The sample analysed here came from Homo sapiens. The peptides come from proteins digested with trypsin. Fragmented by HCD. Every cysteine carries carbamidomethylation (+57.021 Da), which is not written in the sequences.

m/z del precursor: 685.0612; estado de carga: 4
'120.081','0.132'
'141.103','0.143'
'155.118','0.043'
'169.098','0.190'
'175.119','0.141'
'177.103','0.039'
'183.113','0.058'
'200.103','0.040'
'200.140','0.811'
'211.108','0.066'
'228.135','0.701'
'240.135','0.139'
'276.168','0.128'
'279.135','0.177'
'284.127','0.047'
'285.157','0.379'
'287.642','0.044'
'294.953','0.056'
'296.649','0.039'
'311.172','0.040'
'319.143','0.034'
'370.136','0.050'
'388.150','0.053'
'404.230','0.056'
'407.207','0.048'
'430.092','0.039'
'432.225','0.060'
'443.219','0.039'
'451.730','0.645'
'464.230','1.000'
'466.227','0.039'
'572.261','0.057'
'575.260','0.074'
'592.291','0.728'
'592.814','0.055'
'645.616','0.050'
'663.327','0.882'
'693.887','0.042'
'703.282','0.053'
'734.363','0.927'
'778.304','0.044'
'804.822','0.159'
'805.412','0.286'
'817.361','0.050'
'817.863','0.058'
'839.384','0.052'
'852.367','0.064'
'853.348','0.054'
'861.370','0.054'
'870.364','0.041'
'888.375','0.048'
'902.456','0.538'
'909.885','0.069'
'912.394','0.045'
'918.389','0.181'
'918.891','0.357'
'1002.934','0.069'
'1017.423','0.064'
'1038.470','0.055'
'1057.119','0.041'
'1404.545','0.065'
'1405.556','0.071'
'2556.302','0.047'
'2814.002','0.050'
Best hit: NLGFGGGSEENKEEGGASDPAAAQGMTR (high)
Modified residues: none | Chemical formula: C110H173N35O45S | Monoisotopic mass: 2736.2045 Da | Precursor mass error: +4.1 ppm | Bond coverage: 12 of 27 | Protein: Complexin-4 (CPLX4, Q7Z7G2) | Position in protein: 15-42 | Observed mass: 2736.216 Da
Annotation:
  120.081 F immonium
  141.103 internal PA-28
  169.098 internal PA
  175.119 y1
  200.103 internal AQ
  200.140 a2
  211.108 b2-17
  228.135 b2
  240.135 internal PAA
  276.168 y2
  284.127 internal DPA
  285.157 b3
  287.642 y5-18^2
  296.649 y5^2
  311.172 internal PAAA
  319.143 internal GFGG
  404.230 a4
  407.207 y3
  432.225 b4
  443.219 y9-17^2
  451.730 y9^2
  464.230 y4
  575.260 y5-17
  592.291 y5
  663.327 y6
  734.363 y7
  817.361 b17^2
  817.863 b17^2 M+1
  852.367 b18-17^2
  902.456 y9
  909.885 b19-17^2
  918.389 b19^2
  918.891 b19^2 M+1